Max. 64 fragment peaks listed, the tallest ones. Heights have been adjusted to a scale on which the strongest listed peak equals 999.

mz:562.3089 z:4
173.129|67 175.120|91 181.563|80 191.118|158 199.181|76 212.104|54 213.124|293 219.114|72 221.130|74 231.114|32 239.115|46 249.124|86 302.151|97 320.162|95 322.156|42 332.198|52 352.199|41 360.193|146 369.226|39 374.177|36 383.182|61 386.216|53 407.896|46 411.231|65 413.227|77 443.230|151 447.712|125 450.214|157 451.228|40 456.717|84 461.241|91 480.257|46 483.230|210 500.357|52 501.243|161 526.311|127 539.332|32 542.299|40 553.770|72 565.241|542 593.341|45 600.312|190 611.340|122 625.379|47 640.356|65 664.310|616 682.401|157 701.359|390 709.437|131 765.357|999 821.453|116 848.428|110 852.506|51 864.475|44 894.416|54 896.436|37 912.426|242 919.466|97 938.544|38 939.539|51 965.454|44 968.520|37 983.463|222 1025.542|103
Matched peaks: 175.120 [y1], 407.896 [y13^3], 411.231 [b7^2], 413.227 [y3], 480.257 [b4], 526.311 [y4], 593.341 [b5], 611.340 [y13^2], 625.379 [y5], 682.401 [y6], 821.453 [b7], 852.506 [y8], 939.539 [y9], 968.520 [b8], 1025.542 [b9]
Shortlist: {"K[+42.0106]ATHILDFGPGGASGLGVLTHR": "highly likely, 90%"}
Modified residues: acetylation on K1
Calculated mass: 2245.1967 Da
Share of listed intensity explained: 15%
Bonds covered: 12 of 21
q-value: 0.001
From protein: Fatty acid synthase subunit beta (FAS1, P07149)
Precursor neutral mass: 2245.206 Da

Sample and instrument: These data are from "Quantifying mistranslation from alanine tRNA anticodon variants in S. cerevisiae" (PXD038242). In terms of species, the sample is from Saccharomyces cerevisiae. Sample conditions: material: cells; medium: medium lacking leucine and uracil. The digesting enzyme was trypsin. The instrument in this experiment was Orbitrap Eclipse; ions were fragmented by HCD.